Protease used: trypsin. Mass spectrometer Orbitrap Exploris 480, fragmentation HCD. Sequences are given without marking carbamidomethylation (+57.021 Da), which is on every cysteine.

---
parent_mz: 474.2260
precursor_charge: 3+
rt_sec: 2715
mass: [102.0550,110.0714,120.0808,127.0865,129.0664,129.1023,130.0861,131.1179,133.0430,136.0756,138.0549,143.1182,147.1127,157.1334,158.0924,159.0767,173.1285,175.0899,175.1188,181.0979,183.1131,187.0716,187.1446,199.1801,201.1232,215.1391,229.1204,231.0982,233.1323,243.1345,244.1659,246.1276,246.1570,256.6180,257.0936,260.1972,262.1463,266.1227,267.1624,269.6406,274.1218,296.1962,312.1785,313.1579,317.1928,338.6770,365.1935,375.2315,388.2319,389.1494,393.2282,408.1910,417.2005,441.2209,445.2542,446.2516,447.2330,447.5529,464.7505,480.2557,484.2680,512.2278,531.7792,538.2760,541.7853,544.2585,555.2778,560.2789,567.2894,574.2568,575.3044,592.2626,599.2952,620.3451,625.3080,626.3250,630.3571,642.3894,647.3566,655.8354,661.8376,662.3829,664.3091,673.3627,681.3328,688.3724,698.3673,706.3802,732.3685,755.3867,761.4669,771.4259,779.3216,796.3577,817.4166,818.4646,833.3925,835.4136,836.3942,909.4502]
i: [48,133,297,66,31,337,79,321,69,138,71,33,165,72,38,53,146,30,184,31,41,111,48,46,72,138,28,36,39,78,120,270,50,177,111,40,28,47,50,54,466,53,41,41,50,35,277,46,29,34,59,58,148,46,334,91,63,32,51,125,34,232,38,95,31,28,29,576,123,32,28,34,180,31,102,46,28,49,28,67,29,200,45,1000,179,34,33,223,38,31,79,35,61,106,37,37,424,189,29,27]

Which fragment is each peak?
m/z 175.1188: y(1)
m/z 393.2282: y(3)
m/z 480.2557: y(4)
m/z 567.2894: y(5)
m/z 681.3328: y(6)
m/z 796.3577: y(7)
m/z 909.4502: y(8)
m/z 266.1227: b(3)
m/z 365.1935: b(4)
m/z 512.2278: b(5)
m/z 256.6180: b(5)^2
m/z 625.3080: b(6)
m/z 313.1579: b(6)^2
m/z 158.0924: y(1)-NH3
m/z 664.3091: y(6)-NH3
m/z 779.3216: y(7)-NH3
m/z 110.0714: H immonium
m/z 120.0808: F immonium

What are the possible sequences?
HGAVM(ox)IDNSSAFR
Confidence: 99%

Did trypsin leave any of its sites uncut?
The peptide contains none.